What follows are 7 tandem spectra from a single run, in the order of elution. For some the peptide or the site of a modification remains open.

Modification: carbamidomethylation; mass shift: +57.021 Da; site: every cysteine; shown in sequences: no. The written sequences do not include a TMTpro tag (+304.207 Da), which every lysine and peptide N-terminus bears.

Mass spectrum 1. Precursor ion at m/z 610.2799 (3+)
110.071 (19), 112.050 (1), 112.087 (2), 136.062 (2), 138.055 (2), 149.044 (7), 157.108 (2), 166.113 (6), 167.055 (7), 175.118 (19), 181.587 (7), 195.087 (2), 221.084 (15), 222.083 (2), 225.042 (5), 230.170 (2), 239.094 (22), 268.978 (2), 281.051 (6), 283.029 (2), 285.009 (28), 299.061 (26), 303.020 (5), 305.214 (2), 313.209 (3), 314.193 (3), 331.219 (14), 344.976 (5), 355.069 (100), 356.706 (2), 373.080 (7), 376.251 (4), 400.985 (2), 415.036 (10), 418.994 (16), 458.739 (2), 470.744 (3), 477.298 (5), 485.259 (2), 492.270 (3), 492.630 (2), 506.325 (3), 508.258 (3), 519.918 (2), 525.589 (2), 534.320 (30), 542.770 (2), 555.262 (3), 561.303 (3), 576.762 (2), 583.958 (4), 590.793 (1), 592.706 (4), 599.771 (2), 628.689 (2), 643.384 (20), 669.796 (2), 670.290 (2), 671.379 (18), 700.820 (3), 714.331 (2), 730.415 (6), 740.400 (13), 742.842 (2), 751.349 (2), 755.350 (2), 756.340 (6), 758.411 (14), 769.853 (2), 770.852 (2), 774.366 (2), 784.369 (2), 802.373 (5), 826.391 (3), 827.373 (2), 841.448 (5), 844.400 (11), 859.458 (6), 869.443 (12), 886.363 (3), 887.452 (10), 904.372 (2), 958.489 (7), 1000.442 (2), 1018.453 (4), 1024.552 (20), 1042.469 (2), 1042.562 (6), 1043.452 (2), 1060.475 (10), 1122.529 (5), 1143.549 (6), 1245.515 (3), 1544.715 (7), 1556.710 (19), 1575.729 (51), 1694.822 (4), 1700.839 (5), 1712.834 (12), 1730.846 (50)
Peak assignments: 110.071 Imm-H, 112.087 Imm-R-NH3, 157.108 y1-H2O, 166.113 y2++, 175.118 y1, 305.214 cleaved tag, 313.209 y2-H2O, 314.193 y2-NH3, 331.219 y2, 376.251 b1, 470.744 b7-H2O++, 477.298 b2, 485.259 y4-H2O, 506.325 a3, 508.258 b8++, 534.320 b3, 542.770 b9-H3PO4++, 643.384 a4, 671.379 b4, 700.820 b13-H3PO4++, 730.415 a5, 740.400 b5-H2O, 758.411 b5, 844.400 y9-H3PO4, 859.458 a6, 869.443 b6-H2O, 887.452 b6, 958.489 b7, 1060.475 y11-H3PO4
Plausible peptides:
- ATGHSEAGS[+79.9663]GSGDRR: moderate
- ATGHSEAGSGS[+79.9663]GDRR: very weak
The peaks do not settle the modification site.
From protein: Serine/threonine-protein kinase PAK 4 (Pak4, Q8BTW9)
Residues: 138-152

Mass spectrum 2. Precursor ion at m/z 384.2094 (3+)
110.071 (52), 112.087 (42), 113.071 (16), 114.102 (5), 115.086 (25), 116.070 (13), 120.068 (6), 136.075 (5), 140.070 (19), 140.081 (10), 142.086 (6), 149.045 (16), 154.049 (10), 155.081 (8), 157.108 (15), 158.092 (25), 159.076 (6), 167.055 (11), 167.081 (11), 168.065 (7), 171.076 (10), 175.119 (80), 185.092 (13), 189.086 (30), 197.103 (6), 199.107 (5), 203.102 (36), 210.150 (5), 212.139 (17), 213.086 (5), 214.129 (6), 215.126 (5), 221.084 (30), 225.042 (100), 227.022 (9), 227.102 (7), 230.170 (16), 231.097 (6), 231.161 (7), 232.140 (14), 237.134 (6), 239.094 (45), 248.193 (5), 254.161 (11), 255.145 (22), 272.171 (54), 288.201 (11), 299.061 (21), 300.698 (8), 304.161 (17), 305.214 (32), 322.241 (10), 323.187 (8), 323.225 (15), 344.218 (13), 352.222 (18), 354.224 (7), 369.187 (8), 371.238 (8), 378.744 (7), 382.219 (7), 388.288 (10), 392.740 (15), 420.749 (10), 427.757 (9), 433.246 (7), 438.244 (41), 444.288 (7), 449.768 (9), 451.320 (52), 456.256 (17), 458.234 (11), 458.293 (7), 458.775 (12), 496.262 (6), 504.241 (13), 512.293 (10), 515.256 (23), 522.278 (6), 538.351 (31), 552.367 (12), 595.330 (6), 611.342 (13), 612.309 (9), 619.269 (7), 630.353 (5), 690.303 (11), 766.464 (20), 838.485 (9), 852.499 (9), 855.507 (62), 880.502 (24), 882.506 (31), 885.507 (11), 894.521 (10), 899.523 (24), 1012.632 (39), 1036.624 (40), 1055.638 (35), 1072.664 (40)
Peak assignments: 112.087 Imm-R-NH3, 157.108 y1-H2O, 158.092 y1-NH3, 175.119 y1, 231.161 b1++, 304.161 y2, 305.214 cleaved tag, 504.241 y4, 619.269 y5, 630.353 b3-NH3, 690.303 y6
Plausible peptides:
- RADAEER: strong
PTMs: only the fixed ones
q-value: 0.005
From protein: OTU domain-containing protein 4 (Otud4, B2RRE7)
Residues: 505-511

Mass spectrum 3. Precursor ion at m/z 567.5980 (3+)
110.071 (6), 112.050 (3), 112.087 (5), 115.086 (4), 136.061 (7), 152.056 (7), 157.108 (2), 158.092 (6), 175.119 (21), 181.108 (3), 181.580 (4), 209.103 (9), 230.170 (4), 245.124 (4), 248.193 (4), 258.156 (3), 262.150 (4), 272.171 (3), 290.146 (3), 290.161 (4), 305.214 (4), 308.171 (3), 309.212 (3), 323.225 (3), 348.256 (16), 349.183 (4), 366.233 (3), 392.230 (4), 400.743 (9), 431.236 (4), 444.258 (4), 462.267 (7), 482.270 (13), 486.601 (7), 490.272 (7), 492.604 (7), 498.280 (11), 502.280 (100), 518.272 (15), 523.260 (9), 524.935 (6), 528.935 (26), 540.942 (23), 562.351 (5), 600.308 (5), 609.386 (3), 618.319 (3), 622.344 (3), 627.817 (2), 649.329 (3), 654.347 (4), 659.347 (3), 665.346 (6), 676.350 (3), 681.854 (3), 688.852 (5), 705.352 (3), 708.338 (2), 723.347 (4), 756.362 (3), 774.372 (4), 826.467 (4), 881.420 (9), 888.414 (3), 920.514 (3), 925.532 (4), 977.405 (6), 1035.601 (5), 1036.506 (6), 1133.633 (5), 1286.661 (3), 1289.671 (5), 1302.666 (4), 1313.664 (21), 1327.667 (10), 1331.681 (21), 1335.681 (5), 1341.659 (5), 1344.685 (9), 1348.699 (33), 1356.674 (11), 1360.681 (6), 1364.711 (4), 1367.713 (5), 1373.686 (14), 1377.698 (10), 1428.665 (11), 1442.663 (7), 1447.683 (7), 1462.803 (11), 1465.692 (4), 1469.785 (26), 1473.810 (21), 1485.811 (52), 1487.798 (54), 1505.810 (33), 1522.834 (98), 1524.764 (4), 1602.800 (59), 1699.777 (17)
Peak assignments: 112.087 Imm-R-NH3, 157.108 y1-H2O, 158.092 y1-NH3, 175.119 y1, 245.124 y2-NH3, 262.150 y2, 305.214 cleaved tag, 309.212 b2++, 349.183 y3, 366.233 b3++, 400.743 b4-H3PO4++, 444.258 y4-H2O, 462.267 y4, 618.319 y6-H3PO4, 627.817 b8-H3PO4++, 705.352 y7-H3PO4, 1341.659 b9-H3PO4
Plausible peptides:
- RRNS[+79.9663]SSS[+79.9663]LSSR: weak
- RRNS[+79.9663]SS[+79.9663]SLSSR: very weak
The peaks do not settle the modification site.
From protein: Rho GTPase-activating protein 7 (Dlc1, Q9R0Z9)
Residues: 429-439

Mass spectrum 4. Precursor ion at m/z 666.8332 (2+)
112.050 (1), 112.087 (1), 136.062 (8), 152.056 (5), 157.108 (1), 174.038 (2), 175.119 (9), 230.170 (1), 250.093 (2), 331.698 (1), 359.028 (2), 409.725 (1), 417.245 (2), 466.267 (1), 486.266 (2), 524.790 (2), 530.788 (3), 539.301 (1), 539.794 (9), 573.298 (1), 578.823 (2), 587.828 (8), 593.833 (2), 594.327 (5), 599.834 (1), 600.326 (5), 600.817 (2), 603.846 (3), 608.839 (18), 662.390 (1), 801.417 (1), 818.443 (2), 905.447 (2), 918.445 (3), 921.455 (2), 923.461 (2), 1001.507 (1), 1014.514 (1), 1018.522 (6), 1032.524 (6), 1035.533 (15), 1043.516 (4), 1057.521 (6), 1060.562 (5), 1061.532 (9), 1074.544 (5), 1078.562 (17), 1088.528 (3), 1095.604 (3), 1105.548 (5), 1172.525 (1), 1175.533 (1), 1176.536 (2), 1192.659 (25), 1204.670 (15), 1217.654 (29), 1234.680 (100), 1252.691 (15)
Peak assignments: 112.087 Imm-R-NH3, 157.108 y1-H2O, 175.119 y1, 409.725 b5-H3PO4++, 417.245 y3, 466.267 b6-H3PO4++, 486.266 y4-H3PO4, 530.788 b7-H3PO4++, 573.298 y5-H3PO4, 662.390 b3, 818.443 b5-H3PO4, 1060.562 b7-H3PO4
Plausible peptides:
- SNRSS[+79.9663]IER: moderate
- SNRS[+79.9663]SIER: very weak
The peaks do not settle the modification site.
From protein: Arginine/serine-rich protein PNISR (Pnisr, A2AJT4)
Residues: 597-604

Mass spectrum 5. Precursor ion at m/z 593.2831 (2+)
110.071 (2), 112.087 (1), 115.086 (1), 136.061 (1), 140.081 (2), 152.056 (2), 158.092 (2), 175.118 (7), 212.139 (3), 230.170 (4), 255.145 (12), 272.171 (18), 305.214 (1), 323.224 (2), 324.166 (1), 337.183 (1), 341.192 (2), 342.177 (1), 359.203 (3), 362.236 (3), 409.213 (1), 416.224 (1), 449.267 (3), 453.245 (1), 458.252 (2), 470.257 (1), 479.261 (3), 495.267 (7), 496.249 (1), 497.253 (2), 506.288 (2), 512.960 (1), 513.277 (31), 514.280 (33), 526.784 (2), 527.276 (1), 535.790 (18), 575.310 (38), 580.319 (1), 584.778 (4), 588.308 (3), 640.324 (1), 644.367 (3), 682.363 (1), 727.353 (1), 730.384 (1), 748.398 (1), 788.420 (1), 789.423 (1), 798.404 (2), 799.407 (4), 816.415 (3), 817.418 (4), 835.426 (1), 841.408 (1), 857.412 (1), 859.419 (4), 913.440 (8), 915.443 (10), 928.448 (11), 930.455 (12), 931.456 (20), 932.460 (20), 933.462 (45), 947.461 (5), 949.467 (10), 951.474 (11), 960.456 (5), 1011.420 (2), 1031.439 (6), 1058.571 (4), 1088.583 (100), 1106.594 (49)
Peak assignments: 112.087 Imm-R-NH3, 158.092 y1-NH3, 175.118 y1, 255.145 y2-NH3, 272.171 y2, 305.214 cleaved tag, 341.192 y3-H2O, 342.177 y3-NH3, 359.203 y3, 362.236 b1, 416.224 y4, 449.267 b2, 495.267 y5-H2O, 496.249 y5-NH3, 506.288 b3, 513.277 y5, 575.310 b4-H3PO4, 816.415 b7-H3PO4
Plausible peptides:
- GSGS[+79.9663]PGSPR: very strong
PTMs: phosphorylation on S4
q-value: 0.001
From protein: Codanin-1 (Cdan1, Q8CC12)
Residues: 159-167

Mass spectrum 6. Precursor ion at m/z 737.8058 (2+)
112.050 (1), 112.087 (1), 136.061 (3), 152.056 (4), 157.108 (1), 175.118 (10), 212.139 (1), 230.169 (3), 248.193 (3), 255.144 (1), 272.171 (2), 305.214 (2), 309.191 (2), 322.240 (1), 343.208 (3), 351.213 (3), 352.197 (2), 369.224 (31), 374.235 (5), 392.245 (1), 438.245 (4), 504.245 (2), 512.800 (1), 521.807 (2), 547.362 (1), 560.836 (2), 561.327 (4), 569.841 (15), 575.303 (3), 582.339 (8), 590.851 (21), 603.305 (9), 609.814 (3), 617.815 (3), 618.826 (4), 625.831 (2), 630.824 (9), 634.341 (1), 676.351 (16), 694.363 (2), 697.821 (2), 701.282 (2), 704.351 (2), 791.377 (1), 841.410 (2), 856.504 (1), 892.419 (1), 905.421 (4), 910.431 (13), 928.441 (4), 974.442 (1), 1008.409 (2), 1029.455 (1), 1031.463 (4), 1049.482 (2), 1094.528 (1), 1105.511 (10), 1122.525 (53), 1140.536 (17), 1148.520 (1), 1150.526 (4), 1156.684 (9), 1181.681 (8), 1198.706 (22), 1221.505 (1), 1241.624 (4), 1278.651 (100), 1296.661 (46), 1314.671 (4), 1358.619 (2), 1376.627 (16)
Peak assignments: 112.087 Imm-R-NH3, 157.108 y1-H2O, 175.118 y1, 255.144 y2-NH3, 272.171 y2, 305.214 cleaved tag, 351.213 y3-H2O, 352.197 y3-NH3, 369.224 y3, 438.245 y4-H3PO4, 575.303 y5-H3PO4, 603.305 b4-H3PO4, 676.351 y6-H3PO4, 701.282 b4, 704.351 b5-H3PO4, 791.377 y7-H3PO4, 841.410 b6-H3PO4, 905.421 y9-H3PO4, 1008.409 b7-H3PO4
Plausible peptides:
- S[+79.9663]GGDTHS[+79.9663]PPR: very strong
PTMs: phosphorylation on S1 and phosphorylation on S7
From protein: SLIT-ROBO Rho GTPase-activating protein 3 (Srgap3, Q812A2)
Residues: 868-877

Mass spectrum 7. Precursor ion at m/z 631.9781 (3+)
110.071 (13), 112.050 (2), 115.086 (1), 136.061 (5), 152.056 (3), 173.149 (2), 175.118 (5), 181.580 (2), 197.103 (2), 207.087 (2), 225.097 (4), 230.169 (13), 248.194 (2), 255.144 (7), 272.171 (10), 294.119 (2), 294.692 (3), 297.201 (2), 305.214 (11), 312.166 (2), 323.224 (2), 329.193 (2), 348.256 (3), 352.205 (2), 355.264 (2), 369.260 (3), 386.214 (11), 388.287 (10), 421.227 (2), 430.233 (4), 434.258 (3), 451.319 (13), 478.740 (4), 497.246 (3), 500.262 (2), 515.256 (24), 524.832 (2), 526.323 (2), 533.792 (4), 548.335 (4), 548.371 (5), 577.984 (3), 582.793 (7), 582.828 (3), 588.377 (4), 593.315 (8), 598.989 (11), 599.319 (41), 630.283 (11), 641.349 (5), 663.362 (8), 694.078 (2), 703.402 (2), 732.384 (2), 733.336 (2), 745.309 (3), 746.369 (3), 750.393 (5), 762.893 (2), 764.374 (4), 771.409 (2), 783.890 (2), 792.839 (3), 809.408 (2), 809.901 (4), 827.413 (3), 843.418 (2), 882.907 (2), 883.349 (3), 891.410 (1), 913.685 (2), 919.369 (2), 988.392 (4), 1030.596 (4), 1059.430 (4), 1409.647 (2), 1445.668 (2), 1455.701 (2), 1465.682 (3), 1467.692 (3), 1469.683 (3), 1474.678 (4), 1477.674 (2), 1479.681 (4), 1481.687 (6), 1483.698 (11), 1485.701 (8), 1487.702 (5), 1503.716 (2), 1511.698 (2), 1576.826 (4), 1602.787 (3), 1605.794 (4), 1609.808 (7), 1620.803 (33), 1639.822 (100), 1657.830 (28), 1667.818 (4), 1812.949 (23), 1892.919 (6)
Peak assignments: 175.118 y1, 255.144 y2-NH3, 272.171 y2, 305.214 cleaved tag, 312.166 y3-NH3, 329.193 y3, 369.260 b1++, 386.214 y4, 497.246 y5-H2O, 515.256 y5, 526.323 b5-H3PO4++, 599.319 precursor-H3PO4+++, 630.283 y6, 641.349 b7-H3PO4++, 745.309 y7, 762.893 b10-H3PO4++, 919.369 y9, 988.392 y10-H3PO4, 1059.430 y11-H3PO4
Plausible peptides:
- KAS[+79.9663]SSDDEGGPR: moderate
- KASSS[+79.9663]DDEGGPR: very weak
- KASS[+79.9663]SDDEGGPR: very weak
The peaks do not settle the modification site.
From protein: A-kinase anchor protein 12 (Akap12, Q9WTQ5)
Residues: 680-691

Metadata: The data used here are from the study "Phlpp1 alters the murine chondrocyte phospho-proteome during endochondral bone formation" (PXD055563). Source organism: Mus musculus. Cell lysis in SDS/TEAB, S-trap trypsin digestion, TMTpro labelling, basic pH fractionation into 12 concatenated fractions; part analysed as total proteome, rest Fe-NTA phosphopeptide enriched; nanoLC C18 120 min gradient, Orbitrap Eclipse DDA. The digest was prepared with trypsin.